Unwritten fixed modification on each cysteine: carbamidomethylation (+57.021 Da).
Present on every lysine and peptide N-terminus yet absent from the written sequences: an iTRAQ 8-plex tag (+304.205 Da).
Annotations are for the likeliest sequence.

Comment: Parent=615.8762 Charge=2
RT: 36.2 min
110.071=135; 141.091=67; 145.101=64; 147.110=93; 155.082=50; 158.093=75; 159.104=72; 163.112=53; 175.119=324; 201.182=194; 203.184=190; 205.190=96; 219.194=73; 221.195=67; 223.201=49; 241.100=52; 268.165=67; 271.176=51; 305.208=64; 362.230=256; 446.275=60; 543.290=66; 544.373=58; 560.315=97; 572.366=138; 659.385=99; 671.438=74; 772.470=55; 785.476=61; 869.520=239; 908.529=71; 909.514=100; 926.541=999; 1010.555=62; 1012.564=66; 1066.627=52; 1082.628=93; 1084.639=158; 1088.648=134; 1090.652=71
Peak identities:
mz,ion
158.093,y1-NH3
175.119,y1
271.176,y2-NH3
362.230,b1
446.275,y4
543.290,y5-NH3
544.373,a3
560.315,y5
572.366,b3
659.385,y6
671.438,b4
772.470,y7
785.476,b5
869.520,y8
What it could be:
- GPLVNASLR [99%]
Modified residues: only the fixed ones
Calculated monoisotopic mass: 1229.7399 Da
Mass error: -1.6 ppm
Explained intensity: 34%
Bond coverage: 6 of 8
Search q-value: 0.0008
Order not fixed by the main ion series: A6-L8

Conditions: Sample source (organism): Capra hircus. Sample conditions: strain: Anhui white goat; material: ovary; itraq mix: prepubertal and pubertal ovaries. Protease used: trypsin. The measurements were made on Q Exactive HF.